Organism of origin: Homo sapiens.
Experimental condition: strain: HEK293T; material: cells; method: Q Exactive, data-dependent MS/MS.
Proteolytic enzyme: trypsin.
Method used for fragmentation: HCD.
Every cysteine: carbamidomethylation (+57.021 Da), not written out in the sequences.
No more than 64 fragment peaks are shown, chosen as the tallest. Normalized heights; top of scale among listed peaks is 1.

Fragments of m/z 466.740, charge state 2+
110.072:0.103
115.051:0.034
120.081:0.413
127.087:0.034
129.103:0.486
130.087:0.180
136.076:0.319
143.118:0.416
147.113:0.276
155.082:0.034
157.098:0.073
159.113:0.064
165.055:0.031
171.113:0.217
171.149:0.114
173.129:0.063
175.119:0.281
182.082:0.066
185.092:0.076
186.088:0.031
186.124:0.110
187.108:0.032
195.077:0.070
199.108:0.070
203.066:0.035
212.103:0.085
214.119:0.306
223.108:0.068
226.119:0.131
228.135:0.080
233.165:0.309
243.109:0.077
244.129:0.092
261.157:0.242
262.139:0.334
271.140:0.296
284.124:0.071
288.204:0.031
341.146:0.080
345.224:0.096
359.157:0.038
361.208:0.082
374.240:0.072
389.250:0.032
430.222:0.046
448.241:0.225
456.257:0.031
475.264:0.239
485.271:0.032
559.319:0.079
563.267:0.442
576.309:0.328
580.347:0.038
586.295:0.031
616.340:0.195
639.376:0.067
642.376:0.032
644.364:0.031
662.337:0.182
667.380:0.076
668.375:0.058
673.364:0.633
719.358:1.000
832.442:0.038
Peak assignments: y1+ +K = 147.113 | y2+ +D = 262.139 | y3+ +V = 361.208 | y4+ +S = 448.241 | y5+ +D = 563.267 | y6+ +V = 662.337 | y7+ +G = 719.358 | y8+ +L = 832.442 | b2+ +[Carbamyl]-GL = 214.119 | b3+ +G = 271.140 | y1-H2O+ = 129.103 | y1-NH3+ = 130.087 | y2-H2O+ = 244.129 | a2+ = 186.124 | internal-GVDS = 359.157
Candidate: [Carbamyl]-GLGVDSVDK
Reliability: confident, 99%
Alternative assignments: -
Theoretical neutral mass: 931.4611 Da | Bonds covered: 8 of 8 | Measured neutral mass: 931.465 Da | Order not shown by the fragments: none